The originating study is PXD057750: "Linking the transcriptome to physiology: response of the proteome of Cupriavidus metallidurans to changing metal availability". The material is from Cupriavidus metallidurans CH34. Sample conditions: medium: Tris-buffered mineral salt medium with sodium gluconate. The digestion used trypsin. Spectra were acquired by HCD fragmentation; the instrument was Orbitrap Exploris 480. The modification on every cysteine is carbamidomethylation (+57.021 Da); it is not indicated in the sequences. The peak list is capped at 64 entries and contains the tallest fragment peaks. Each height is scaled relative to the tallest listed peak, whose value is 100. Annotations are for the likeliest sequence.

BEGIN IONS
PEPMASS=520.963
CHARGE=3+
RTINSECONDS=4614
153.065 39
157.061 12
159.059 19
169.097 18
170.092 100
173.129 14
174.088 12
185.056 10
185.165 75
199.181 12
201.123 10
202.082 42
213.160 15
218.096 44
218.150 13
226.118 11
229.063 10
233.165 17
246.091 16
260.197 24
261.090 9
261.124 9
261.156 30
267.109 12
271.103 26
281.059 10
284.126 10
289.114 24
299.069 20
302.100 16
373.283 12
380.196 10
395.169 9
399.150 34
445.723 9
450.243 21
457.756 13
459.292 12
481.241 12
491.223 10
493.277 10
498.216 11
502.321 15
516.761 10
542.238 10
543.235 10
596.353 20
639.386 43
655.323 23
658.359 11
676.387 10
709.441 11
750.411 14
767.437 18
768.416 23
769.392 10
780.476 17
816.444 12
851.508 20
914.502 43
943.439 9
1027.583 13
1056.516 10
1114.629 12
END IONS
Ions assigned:
mz,ion
218.150,y2
459.292,y5
596.353,y6
709.441,y7
780.476,y8
851.508,y9
450.243,y14^3+
213.160,b2
201.123,y2-NH3
185.165,a2
Match: LVPADDVAALHAAVAK (prob. 0.90)
Modifications: none; Molecular formula: C70H117N19O21; Calculated monoisotopic mass: 1559.8671 Da; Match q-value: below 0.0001; Precursor neutral mass: 1559.867 Da; Residues the ladder does not order: L1-V2, P3-V7, A12-V14, A15-K16
Likely co-fragmented peptide: NMSNSLFQHELIK [z=3] - b2 246.091, y2 260.197, y3 373.283, y4 502.321, y5 639.386, y6 767.437, y9 1114.629